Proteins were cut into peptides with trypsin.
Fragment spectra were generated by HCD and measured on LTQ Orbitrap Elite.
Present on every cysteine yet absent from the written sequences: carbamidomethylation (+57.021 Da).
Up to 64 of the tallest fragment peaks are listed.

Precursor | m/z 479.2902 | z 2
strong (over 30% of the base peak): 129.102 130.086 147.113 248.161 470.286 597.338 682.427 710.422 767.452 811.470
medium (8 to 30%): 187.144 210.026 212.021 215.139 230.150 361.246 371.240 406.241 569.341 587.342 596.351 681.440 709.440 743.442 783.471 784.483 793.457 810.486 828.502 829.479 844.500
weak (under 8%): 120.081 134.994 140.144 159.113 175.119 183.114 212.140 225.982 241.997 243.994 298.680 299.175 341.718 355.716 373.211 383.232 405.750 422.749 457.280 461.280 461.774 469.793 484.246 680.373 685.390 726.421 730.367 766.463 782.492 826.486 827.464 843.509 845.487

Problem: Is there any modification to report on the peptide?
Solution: Yes, report deamidation on Q5.

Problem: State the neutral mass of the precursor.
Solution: 956.566 Da. Working: subtract the proton mass 1.00728 from the m/z, then multiply by 2.

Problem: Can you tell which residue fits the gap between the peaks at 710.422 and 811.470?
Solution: Spacing 101.048 -> threonine (T), residue mass 101.048.

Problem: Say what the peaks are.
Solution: 147.113 is y1, 248.161 is y2, 361.246 is y3, 587.342 is y5, 743.442 is y6, 844.500 is y7, 422.749 is y7++, 215.139 is b2, 371.240 is b3, 597.338 is b5, 299.175 is b5++, 710.422 is b6, 355.716 is b6++, 811.470 is b7, 406.241 is b7++, 129.102 is y1-H2O, 130.086 is y1-NH3, 230.150 is y2-H2O, 726.421 is y6-NH3, 826.486 is y7-H2O, 827.464 is y7-NH3, 793.457 is b7-H2O, 187.144 is a2, 569.341 is a5, 682.427 is a6, 783.471 is a7, 470.286 is parent-H2O++

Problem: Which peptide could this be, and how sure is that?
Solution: LTRPQ(+0.98)LTK
How sure: 98%

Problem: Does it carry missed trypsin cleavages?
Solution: Zero.